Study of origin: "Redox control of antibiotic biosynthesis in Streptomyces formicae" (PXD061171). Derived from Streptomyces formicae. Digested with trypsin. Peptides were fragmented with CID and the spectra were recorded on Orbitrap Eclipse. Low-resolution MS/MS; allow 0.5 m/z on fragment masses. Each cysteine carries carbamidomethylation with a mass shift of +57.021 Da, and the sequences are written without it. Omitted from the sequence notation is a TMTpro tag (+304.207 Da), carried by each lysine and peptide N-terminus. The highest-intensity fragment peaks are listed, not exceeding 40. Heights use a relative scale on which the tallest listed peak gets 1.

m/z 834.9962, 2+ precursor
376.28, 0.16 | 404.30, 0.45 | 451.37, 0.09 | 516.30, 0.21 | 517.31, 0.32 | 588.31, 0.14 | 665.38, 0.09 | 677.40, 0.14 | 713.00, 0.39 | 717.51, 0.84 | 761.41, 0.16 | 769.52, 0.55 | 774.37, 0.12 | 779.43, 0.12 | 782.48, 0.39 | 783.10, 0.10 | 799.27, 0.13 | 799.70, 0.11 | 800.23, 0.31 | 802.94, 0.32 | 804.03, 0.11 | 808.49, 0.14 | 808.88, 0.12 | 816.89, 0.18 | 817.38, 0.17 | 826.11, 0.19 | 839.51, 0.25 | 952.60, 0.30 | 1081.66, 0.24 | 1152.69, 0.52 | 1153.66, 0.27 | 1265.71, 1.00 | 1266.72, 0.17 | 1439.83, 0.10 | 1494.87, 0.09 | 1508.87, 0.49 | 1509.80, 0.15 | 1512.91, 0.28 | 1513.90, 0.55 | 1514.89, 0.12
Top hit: VLAELPPELVER
Confidence in the match: 0.99
Also possible: none found
Modifications: only the fixed ones | Formula: C70[13C]7H130N16[15N]2O22 | Theoretical neutral mass: 1667.9783 Da | Precursor error: -0.2 ppm | From protein: SyrP-like protein (KY5_0490c, A0A291Q1X4) | Position in protein: 138-149
Fragment matches: 376.28 = a1, 404.30 = b1, 516.30 = y4, 517.31 = b2, 588.31 = b3, 717.51 = b4, 826.11 = precursor-H2O++, 839.51 = y7, 952.60 = y8, 1081.66 = y9, 1152.69 = y10, 1265.71 = y11, 1494.87 = b11